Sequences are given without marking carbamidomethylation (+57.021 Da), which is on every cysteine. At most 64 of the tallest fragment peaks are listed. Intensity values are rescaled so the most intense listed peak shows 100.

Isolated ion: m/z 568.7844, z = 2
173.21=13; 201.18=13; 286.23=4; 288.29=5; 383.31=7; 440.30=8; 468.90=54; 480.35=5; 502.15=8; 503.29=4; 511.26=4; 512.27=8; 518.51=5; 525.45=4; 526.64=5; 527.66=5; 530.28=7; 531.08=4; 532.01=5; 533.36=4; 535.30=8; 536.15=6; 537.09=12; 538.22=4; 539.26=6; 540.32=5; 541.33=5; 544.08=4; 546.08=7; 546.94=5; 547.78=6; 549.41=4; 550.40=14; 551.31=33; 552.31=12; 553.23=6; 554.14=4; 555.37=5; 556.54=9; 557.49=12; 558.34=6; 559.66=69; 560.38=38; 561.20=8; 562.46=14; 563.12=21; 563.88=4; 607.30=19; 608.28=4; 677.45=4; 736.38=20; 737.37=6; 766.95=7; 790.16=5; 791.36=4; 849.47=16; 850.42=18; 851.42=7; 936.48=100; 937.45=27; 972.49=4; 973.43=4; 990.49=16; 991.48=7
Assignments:
y5	607.30
y6 +E	736.38
y7 +L	849.47
y8 +S	936.48
y8++	468.90
b2 +TV	201.18
b3 +S	288.29
b5 +LE	530.28
b7 +NM[+15.9949]	791.36
b9 +AQ	990.49
b4-H2O	383.31
b5-H2O	512.27
b9-H2O	972.49
a2	173.21
prec-H2O++	559.66
y5 isotope	608.28
y6 isotope	737.37
y8 isotope	937.45
b9 isotope	991.48
Peptide call: TVSLENM[+15.9949]AQK (99%)
PTMs: oxidation on M7 | Molecular formula: C46H81N13O18S | Calculated monoisotopic mass: 1135.5543 Da | Source protein: Dystonin (Dst, Q91ZU6) | Species: Mus musculus

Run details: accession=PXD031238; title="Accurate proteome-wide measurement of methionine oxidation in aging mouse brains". organism=Mus musculus. The proteins had been digested by trypsin. Mass spectrometer: Orbitrap Fusion Lumos. Fragmentation method: CID. Fragment m/z values are accurate only to about 0.5.